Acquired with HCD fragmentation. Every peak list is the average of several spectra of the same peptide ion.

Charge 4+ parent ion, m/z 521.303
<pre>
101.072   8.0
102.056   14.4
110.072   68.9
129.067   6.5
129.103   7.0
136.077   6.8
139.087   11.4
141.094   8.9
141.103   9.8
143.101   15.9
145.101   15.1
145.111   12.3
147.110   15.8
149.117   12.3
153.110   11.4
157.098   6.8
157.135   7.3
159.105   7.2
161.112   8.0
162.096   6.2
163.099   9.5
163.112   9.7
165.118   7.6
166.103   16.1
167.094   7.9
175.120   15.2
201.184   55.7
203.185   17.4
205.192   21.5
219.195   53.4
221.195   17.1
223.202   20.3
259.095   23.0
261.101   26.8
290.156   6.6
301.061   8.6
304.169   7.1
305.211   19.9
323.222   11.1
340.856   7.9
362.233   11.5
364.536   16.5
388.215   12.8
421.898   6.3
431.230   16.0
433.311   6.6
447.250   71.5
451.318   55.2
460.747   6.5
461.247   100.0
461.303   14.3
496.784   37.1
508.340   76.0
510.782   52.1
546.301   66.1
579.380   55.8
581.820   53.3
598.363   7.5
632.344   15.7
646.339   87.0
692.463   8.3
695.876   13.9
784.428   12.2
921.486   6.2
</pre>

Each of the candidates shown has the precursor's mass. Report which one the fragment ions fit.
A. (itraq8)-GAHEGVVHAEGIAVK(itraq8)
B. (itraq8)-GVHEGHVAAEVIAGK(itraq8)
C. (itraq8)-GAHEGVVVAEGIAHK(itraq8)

Answer: B
Counting the matched b and y ions gives 8 for A, 19 for B and 2 for C.

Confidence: 99%
Ions assigned: 451.32: y1 | 508.34: y2 | 579.38: y3 | 692.46: y4 | 362.23: b1 | 461.30: b2 | 598.36: b3 | 784.43: b5 | 921.49: b6 | 461.25: b6²⁺ | 510.78: b7²⁺ | 340.86: b7³⁺ | 546.30: b8²⁺ | 364.54: b8³⁺ | 581.82: b9²⁺ | 388.22: b9³⁺ | 646.34: b10²⁺ | 431.23: b10³⁺ | 695.88: b11²⁺ | 433.31: a2 | 101.07: internal AG-CO | 129.07: internal AG | 102.06: imm(E) | 110.07: imm(H) | 305.21: tag ion